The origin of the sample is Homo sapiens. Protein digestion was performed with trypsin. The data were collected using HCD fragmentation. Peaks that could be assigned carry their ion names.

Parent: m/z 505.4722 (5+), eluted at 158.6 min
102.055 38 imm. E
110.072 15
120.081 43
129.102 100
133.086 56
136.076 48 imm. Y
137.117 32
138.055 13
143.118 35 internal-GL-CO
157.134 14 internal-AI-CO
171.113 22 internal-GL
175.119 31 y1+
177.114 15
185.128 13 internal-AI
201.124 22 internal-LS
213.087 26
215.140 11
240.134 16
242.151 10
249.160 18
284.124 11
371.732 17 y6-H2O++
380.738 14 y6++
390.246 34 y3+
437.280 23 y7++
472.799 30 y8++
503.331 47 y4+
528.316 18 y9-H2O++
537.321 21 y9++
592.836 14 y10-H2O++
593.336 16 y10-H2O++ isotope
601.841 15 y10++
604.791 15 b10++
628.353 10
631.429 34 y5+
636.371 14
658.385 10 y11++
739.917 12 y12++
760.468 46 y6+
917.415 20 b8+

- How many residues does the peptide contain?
  Peptide length = 21 residues.

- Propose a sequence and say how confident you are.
  AM[+15.9949]REENGLKYIEEAIEKLSKR, 99%

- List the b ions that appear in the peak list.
  b8 and b10.

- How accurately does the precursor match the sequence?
  Calculated m/z 505.4705 implies an error of +3.3 ppm.

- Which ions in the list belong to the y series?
  y1, y3, y4, y5, y6, y7, y8, y9, y10, y11 and y12.

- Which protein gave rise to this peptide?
  Glutamine synthetase (GLUL, P15104), residues 260 to 280.